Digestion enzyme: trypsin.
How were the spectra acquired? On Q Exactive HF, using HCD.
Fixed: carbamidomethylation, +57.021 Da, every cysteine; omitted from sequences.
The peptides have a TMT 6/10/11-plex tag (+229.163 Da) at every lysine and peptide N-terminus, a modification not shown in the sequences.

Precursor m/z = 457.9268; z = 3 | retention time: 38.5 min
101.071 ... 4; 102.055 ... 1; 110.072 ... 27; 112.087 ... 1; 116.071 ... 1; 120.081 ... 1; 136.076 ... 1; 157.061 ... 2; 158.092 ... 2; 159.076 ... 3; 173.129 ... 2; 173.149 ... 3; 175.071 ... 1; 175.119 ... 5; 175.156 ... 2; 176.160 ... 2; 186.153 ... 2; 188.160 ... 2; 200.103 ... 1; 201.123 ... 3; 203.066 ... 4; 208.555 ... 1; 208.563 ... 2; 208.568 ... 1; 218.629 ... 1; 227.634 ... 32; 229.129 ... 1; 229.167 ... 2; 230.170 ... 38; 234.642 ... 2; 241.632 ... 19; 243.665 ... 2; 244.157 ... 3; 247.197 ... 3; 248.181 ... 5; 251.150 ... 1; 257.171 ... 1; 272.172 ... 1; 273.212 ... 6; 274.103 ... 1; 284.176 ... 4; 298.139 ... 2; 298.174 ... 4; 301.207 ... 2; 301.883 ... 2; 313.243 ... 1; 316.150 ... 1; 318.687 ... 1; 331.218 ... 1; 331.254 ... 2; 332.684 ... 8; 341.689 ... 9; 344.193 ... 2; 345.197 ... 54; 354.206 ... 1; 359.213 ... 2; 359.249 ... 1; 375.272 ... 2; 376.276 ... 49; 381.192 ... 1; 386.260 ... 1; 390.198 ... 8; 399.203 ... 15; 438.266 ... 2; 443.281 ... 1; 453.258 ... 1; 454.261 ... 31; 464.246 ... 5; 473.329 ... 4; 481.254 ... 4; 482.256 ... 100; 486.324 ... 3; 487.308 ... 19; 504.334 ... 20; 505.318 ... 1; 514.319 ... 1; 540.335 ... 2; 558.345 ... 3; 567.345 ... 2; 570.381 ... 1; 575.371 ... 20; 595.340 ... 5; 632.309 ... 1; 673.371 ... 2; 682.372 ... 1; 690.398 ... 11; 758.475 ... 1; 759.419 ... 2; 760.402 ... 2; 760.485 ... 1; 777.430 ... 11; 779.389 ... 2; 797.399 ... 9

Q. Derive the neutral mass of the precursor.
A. Result 1370.759 Da; calc: (m/z − 1.00728) × 3.

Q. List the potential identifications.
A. DHLSDAQK (confident, 99%)

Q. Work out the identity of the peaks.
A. 101.071: Q immonium; 110.072: H immonium; 173.129: int LS-CO; 175.071: int SD-CO; 200.103: int AQ; 201.123: int LS; 203.066: int SD; 230.170: intact tag; 241.632: b2++; 244.157: y2-NH3++; 251.150: int HL; 274.103: int SDA; 298.139: int LSD-H2O; 298.174: b3++; 316.150: int LSD; 332.684: b4-H2O++; 341.689: b4++; 345.197: b1+; 359.249: y1-NH3+; 376.276: y1+; 390.198: b5-H2O++; 399.203: b5++; 454.261: a2+; 464.246: b2-H2O+; 482.256: b2+; 486.324: y2-H2O+; 487.308: y2-NH3+; 504.334: y2+; 558.345: y3-NH3+; 567.345: a3+; 575.371: y3+; 595.340: b3+; 673.371: y4-NH3+; 682.372: b4+; 690.398: y4+; 759.419: y5-H2O+; 760.402: y5-NH3+; 777.430: y5+; 779.389: b5-H2O+; 797.399: b5+

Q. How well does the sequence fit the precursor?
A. +1.9 ppm, based on a calculated m/z of 457.9259.

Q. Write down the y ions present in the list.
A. y1, y2, y3, y4 and y5.